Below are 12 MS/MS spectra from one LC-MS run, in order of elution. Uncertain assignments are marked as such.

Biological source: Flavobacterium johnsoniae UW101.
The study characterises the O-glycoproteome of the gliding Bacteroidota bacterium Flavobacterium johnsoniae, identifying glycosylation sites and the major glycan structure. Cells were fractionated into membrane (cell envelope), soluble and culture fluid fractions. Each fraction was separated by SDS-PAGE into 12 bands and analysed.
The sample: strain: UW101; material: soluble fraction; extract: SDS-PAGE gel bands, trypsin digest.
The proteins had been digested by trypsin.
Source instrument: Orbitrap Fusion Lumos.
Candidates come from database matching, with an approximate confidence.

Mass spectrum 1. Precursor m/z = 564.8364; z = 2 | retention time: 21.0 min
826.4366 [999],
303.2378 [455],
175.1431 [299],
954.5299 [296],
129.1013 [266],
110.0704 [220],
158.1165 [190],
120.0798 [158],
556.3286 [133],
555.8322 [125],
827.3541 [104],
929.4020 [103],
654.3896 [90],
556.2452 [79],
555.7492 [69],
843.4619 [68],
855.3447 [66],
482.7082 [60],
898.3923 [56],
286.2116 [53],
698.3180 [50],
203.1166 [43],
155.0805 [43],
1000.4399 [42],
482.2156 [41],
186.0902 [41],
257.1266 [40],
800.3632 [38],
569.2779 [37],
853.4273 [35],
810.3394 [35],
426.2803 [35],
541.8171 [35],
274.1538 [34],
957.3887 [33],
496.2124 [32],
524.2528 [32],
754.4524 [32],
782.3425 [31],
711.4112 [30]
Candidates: unidentified

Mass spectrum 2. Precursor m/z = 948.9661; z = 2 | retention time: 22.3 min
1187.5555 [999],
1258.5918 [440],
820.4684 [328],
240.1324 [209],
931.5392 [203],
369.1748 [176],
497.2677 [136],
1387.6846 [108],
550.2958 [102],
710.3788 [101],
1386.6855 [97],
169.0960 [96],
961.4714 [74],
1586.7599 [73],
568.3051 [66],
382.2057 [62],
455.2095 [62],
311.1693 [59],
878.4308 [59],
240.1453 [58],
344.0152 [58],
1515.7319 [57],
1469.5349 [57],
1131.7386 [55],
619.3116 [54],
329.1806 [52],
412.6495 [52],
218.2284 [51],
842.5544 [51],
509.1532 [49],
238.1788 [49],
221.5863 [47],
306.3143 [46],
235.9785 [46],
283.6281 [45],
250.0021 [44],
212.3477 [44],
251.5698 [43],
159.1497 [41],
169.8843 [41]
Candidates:
1) AAPAAEKAPEAAAETSNGGR[+28.0313] (very weak)
Peak identities: 619.3116 y6 | 961.4714 y10 | 1187.5555 y12 | 1258.5918 y13 | 1386.6855 y14 | 1515.7319 y15 | 1586.7599 y16 | 240.1324 b3 | 311.1693 b4 | 382.2057 b5 | 710.3788 b8 | 169.0960 internal-AP | 329.1806 internal-AEK | 369.1748 internal-PAAE | 497.2677 internal-PAAEK | 568.3051 internal-PAAEKA | 1387.6846 y14 isotope

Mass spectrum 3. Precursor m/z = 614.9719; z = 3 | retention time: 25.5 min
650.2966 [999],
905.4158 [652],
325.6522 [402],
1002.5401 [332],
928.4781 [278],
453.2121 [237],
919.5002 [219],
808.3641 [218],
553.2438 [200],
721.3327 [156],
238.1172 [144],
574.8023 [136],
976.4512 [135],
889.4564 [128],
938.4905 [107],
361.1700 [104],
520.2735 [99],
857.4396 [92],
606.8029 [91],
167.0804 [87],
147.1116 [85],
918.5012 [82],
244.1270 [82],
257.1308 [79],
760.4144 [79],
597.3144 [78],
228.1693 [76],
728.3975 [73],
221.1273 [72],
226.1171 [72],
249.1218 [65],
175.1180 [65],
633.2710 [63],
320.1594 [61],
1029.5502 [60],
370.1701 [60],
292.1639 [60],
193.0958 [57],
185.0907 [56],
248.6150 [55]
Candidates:
1) IDKYVTFAPSAPGHD[-18.0106]SR (moderate)
2) IDKYVTFAPSAPGHDS[-18.0106]R (very weak)
Species: Flavobacterium johnsoniae
Peak identities under the best match: 175.1180 y1 | 248.6150 y4^2+ | 553.2438 y5 | 650.2966 y6 | 325.6522 y6^2+ | 721.3327 y7 | 361.1700 y7^2+ | 808.3641 y8 | 905.4158 y9 | 453.2121 y9^2+ | 976.4512 y10 | 520.2735 b4 | 938.4905 b8 | 597.3144 b11^2+ | 633.2710 y6-17 | 167.0804 internal-PS-18 | 185.0907 internal-PS | 221.1273 internal-TF-28 | 226.1171 internal-APG | 244.1270 internal-DK | 249.1218 internal-TF | 292.1639 internal-KY | 320.1594 internal-TFA

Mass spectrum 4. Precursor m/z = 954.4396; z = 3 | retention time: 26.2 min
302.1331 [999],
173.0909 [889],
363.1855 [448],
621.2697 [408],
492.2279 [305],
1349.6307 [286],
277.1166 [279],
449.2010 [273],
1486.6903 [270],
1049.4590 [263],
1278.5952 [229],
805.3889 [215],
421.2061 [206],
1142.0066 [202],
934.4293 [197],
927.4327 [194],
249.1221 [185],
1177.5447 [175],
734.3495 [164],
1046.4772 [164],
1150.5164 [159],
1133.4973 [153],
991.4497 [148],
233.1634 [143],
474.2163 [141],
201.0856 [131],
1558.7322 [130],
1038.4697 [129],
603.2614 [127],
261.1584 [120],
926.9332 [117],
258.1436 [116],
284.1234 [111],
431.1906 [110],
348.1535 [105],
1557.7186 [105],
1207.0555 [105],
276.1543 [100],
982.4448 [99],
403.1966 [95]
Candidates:
1) TAEFLW[+3.9949]QEGHTAHATKDEAIEESEK (strong)
Mods: oxidation to kynurenine on W6 | Calculated mass: 2860.3151 Da | Precursor mass error: -6.3 ppm | Species: Flavobacterium johnsoniae
Peak identities: 276.1543 y2 | 363.1855 y3 | 492.2279 y4 | 621.2697 y5 | 734.3495 y6 | 805.3889 y7 | 403.1966 y7^2+ | 934.4293 y8 | 1049.4590 y9 | 1177.5447 y10 | 1278.5952 y11 | 1349.6307 y12 | 1486.6903 y13 | 1557.7186 y14 | 926.9332 y17^2+ | 991.4497 y18^2+ | 1150.5164 y20^2+ | 1207.0555 y21^2+ | 173.0909 b2 | 302.1331 b3 | 449.2010 b4 | 258.1436 y2-18 | 474.2163 y4-18 | 603.2614 y5-18 | 982.4448 y18-18^2+ | 1046.4772 y19-18^2+ | 1142.0066 y20-17^2+ | 284.1234 b3-18 | 431.1906 b4-18 | 421.2061 a4 | 201.0856 internal-AE | 233.1634 internal-FL-28 | 249.1221 internal-EF-28 | 261.1584 internal-FL | 277.1166 internal-EF | 348.1535 internal-AEF | 927.4327 y17^2+ isotope | 1558.7322 y14 isotope

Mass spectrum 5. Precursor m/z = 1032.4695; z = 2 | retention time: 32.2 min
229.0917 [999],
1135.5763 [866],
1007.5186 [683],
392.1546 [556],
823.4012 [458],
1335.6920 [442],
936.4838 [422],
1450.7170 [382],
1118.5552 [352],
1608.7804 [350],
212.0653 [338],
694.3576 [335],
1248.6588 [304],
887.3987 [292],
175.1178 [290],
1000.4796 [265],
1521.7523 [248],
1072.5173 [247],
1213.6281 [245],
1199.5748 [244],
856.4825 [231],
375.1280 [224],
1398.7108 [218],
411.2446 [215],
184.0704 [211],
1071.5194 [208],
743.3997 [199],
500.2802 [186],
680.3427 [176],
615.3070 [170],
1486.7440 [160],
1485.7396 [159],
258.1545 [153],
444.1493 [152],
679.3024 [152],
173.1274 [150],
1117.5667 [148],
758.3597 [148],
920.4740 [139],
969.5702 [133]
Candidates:
1) NNYSADSIQALEGM[+15.9949]E[+14.0157]HVR (strong)
Mods: oxidation on M14 and methylation on E15 | Calculated mass: 2062.9378 Da | Precursor mass error: -6.5 ppm | Species: Flavobacterium johnsoniae
Peak identities: 175.1178 y1 | 411.2446 y3 | 758.3597 y6 | 887.3987 y7 | 1000.4796 y8 | 1071.5194 y9 | 1199.5748 y10 | 229.0917 b2 | 392.1546 b3 | 694.3576 y6-64 | 823.4012 y7-64 | 936.4838 y8-64 | 1007.5186 y9-64 | 1135.5763 y10-64 | 1248.6588 y11-64 | 1335.6920 y12-64 | 1450.7170 y13-64 | 1521.7523 y14-64 | 1608.7804 y15-64 | 212.0653 b2-17 | 375.1280 b3-17 | 1072.5173 y9 isotope

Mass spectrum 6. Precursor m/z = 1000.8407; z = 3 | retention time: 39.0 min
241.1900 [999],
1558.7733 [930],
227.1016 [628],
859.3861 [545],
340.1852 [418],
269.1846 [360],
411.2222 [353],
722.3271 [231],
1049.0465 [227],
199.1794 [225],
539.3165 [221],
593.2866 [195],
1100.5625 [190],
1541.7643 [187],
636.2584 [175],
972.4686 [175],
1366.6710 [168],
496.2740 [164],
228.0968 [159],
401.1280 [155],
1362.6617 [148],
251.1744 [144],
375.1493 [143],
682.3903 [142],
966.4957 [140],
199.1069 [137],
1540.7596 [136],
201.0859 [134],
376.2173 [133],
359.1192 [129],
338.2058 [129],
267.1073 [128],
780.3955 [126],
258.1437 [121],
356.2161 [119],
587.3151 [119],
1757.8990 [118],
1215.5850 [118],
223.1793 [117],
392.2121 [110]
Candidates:
1) [+42.0106]-LISSAENFPEIAKPVFDKIHESNASSK (strong)
Mods: acetylation on the N-terminus | Calculated mass: 2999.5240 Da | Precursor mass error: -7.9 ppm | Species: Flavobacterium johnsoniae
Peak identities: 392.2121 y4 | 593.2866 y6 | 722.3271 y7 | 859.3861 y8 | 972.4686 y9 | 1100.5625 y10 | 1215.5850 y11 | 1362.6617 y12 | 1558.7733 y14 | 1757.8990 y16 | 1049.0465 y19^2+ | 1366.6710 y25^2+ | 269.1846 b2 | 356.2161 b3 | 1540.7596 y14-18 | 1541.7643 y14-17 | 251.1744 b2-18 | 338.2058 b3-18 | 496.2740 b5-18 | 241.1900 a2 | 199.1069 internal-PE-28 | 201.0859 internal-AE | 227.1016 internal-PE | 267.1073 internal-HE | 340.1852 internal-PEI | 375.1493 internal-SSAE | 411.2222 internal-PEIA | 539.3165 internal-PEIAK | 587.3151 internal-PVFDK

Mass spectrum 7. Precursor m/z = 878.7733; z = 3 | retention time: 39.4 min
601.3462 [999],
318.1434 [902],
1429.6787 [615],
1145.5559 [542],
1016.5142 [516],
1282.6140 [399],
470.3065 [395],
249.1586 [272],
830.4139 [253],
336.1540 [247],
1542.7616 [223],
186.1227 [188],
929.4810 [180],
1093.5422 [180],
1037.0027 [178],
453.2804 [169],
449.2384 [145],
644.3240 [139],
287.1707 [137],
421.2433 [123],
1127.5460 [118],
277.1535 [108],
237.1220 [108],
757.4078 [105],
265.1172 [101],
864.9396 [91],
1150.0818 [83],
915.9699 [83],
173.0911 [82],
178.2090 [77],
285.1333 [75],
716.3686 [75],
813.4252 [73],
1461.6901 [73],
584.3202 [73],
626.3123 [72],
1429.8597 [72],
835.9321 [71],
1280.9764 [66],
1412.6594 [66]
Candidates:
1) ATYLIDETGKIFHESVNDMPLGR[+28.0313] (strong)
Mods: dimethylation on R23 | Calculated mass: 2633.3159 Da | Precursor mass error: -6.8 ppm | Species: Flavobacterium johnsoniae
Peak identities: 470.3065 y4 | 601.3462 y5 | 716.3686 y6 | 830.4139 y7 | 929.4810 y8 | 1016.5142 y9 | 1145.5559 y10 | 1282.6140 y11 | 1429.6787 y12 | 1542.7616 y13 | 835.9321 y14^2+ | 1037.0027 y18^2+ | 1093.5422 y19^2+ | 1150.0818 y20^2+ | 173.0911 b2 | 336.1540 b3 | 449.2384 b4 | 186.1227 y1-17 | 453.2804 y4-17 | 584.3202 y5-17 | 1127.5460 y10-18 | 1412.6594 y12-17 | 318.1434 b3-18 | 421.2433 a4 | 237.1220 internal-TY-28 | 249.1586 internal-YL-28 | 265.1172 internal-TY | 277.1535 internal-YL | 285.1333 internal-FH | 287.1707 internal-TGK

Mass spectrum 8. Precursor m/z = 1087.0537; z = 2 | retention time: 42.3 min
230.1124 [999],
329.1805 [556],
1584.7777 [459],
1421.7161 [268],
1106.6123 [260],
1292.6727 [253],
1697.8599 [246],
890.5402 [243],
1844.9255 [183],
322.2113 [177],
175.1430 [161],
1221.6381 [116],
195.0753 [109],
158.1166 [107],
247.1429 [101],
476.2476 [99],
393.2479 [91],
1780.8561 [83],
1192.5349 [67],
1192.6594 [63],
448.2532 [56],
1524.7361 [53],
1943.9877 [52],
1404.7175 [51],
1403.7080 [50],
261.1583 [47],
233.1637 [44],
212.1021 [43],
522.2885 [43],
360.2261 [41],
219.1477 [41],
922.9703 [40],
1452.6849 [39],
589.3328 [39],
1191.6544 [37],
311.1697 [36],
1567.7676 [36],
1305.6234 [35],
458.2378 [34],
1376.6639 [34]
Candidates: no peptide assigned

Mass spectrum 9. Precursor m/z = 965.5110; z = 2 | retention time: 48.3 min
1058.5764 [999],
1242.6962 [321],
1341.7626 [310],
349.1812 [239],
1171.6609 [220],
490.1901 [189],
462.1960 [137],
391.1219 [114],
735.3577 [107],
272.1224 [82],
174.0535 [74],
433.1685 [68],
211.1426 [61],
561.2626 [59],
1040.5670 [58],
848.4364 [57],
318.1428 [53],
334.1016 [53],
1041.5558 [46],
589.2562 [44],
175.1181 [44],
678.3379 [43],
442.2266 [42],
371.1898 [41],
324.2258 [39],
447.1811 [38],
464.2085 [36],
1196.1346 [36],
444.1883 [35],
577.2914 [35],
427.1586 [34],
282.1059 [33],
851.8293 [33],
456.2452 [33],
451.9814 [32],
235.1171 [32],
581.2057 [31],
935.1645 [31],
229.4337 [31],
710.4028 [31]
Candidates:
1) VW[+31.9898]DGVVALPIIGTLDSSR (strong)
Mods: dioxidation on W2 | Calculated mass: 1929.0207 Da | Precursor mass error: -6.9 ppm | Species: Flavobacterium johnsoniae
Peak identities: 175.1181 y1 | 349.1812 y3 | 464.2085 y4 | 577.2914 y5 | 678.3379 y6 | 735.3577 y7 | 848.4364 y8 | 1058.5764 y10 | 1171.6609 y11 | 1242.6962 y12 | 1341.7626 y13 | 318.1428 b2 | 433.1685 b3 | 490.1901 b4 | 589.2562 b5 | 447.1811 y4-17 | 1040.5670 y10-18 | 1041.5558 y10-17 | 462.1960 a4 | 561.2626 a5 | 211.1426 internal-LP | 272.1224 internal-DGV | 324.2258 internal-LPI | 334.1016 internal-W[+31.9898]D | 371.1898 internal-DGVV | 391.1219 internal-W[+31.9898]DG

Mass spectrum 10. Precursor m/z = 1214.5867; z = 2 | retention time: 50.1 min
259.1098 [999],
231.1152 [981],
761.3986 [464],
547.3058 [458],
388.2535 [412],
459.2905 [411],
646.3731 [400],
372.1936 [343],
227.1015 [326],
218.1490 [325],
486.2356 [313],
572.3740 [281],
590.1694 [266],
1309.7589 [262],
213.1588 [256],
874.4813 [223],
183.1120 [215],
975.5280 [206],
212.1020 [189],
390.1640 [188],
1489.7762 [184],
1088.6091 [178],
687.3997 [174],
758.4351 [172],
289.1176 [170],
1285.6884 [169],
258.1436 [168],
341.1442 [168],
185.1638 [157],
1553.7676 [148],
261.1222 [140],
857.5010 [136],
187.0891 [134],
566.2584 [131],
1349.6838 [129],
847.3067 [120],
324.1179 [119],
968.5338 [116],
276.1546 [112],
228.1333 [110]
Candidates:
1) [+26.0157]-TMINPEYGFGGM[+15.9949]LTIDVGTLEK (strong)
Mods: an acetaldehyde adduct on the N-terminus and oxidation on M12 | Calculated mass: 2427.1702 Da | Precursor mass error: -4.7 ppm | Species: Flavobacterium johnsoniae
Peak identities: 276.1546 y2 | 547.3058 y5 | 646.3731 y6 | 761.3986 y7 | 874.4813 y8 | 975.5280 y9 | 1088.6091 y10 | 1349.6838 y13 | 1553.7676 y15 | 259.1098 b2 | 372.1936 b3 | 486.2356 b4 | 258.1436 y2-18 | 1285.6884 y13-64 | 1489.7762 y15-64 | 566.2584 b5-17 | 231.1152 a2 | 212.1020 internal-NP | 227.1015 internal-PE | 228.1333 internal-IN | 341.1442 internal-NPE | 390.1640 internal-PEY

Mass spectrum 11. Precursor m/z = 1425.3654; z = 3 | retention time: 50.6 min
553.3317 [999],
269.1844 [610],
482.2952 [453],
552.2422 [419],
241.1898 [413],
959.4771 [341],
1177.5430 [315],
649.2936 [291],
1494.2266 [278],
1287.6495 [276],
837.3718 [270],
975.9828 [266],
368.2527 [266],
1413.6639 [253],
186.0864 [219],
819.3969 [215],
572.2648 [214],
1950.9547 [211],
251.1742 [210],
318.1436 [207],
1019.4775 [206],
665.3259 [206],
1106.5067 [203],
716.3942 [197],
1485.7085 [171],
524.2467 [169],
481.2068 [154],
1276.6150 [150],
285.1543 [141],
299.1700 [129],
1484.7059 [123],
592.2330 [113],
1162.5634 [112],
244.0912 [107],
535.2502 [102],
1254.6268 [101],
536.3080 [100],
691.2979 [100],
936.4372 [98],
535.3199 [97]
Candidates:
1) [+42.0106]-ILVNAYNETNIPGYYAIGDVTPGQALAHVASAEGINC[+57.0215]VEK (weak)
Peak identities: 535.2502 y4 | 649.2936 y5 | 819.3969 y7 | 1019.4775 y9 | 1106.5067 y10 | 1177.5430 y11 | 1276.6150 y12 | 1413.6639 y13 | 1484.7059 y14 | 1950.9547 y19 | 975.9828 y19^2+ | 1494.2266 y29^2+ | 269.1844 b2 | 368.2527 b3 | 482.2952 b4 | 553.3317 b5 | 716.3942 b6 | 959.4771 b8 | 1287.6495 b11 | 1485.7085 y29-17^2+ | 251.1742 b2-18 | 535.3199 b5-18 | 536.3080 b5-17 | 241.1898 a2 | 186.0864 internal-NA | 244.0912 internal-NE | 285.1543 internal-VNA | 318.1436 internal-PGY | 481.2068 internal-PGYY | 552.2422 internal-PGYYA | 665.3259 internal-PGYYAI

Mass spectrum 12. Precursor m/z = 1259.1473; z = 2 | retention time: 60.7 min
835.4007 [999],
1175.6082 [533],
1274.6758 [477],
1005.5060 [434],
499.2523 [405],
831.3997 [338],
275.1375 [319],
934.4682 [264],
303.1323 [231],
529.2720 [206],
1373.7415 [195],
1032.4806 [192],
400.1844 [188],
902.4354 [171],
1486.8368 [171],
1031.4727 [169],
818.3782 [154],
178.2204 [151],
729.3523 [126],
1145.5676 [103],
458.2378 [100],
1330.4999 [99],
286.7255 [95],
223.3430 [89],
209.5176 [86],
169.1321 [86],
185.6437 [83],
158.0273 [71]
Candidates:
1) [+26.0157]-EFPVFNAAELVVGIAVPGAGNYTR (strong)
Mods: an acetaldehyde adduct on the N-terminus | Calculated mass: 2516.3064 Da | Precursor mass error: -10.4 ppm | Species: Flavobacterium johnsoniae
Peak identities: 835.4007 y8 | 934.4682 y9 | 1005.5060 y10 | 1175.6082 y12 | 1274.6758 y13 | 1373.7415 y14 | 1486.8368 y15 | 303.1323 b2 | 400.1844 b3 | 499.2523 b4 | 831.3997 b7 | 902.4354 b8 | 1031.4727 b9 | 818.3782 y8-17 | 275.1375 a2 | 458.2378 internal-PVFN | 529.2720 internal-PVFNA | 1032.4806 b9 isotope